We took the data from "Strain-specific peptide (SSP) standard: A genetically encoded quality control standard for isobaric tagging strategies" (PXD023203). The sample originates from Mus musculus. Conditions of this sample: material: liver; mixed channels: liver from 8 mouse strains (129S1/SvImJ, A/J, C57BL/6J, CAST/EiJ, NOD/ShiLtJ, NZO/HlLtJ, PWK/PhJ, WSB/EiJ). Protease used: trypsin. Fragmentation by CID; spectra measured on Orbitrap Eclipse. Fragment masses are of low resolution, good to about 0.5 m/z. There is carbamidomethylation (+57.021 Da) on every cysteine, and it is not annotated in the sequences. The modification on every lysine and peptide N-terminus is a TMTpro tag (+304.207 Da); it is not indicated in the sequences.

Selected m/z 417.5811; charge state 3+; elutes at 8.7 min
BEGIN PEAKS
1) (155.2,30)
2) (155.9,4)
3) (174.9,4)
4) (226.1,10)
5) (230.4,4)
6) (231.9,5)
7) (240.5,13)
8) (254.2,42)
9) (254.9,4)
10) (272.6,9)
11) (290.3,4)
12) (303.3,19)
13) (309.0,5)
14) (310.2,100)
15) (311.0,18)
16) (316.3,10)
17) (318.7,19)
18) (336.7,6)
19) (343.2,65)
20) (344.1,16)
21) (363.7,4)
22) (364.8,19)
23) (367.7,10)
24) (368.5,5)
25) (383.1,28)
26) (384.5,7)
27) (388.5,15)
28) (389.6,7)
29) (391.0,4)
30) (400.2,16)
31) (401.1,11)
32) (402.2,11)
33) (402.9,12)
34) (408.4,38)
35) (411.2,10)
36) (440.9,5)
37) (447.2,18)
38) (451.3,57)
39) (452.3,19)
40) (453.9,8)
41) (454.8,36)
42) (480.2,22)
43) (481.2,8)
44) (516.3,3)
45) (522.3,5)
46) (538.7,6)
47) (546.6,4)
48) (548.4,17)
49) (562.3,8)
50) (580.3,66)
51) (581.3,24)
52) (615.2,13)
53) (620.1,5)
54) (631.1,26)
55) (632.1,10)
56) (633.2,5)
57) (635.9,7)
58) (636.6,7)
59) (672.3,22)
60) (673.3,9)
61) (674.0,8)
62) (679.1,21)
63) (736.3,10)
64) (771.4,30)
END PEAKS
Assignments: 290.3 [y5++], 318.7 [y6++], 336.7 [b5++], 343.2 [y3], 402.9 [y8++], 447.2 [b2], 454.8 [b7++], 480.2 [y4], 481.2 [y4 M+1], 516.3 [a3], 538.7 [b9++], 615.2 [b4], 672.3 [b5], 673.3 [b5 M+1], 771.4 [b6]
Candidates, best first:
1) AAPAGVHPAR [0.99]
Chemical formula: C49[13C]7H92N16[15N]2O14 | Source protein: ATP synthase F(1) complex catalytic subunit beta, mitochondrial (Atp5f1b, P56480) | Species: Mus musculus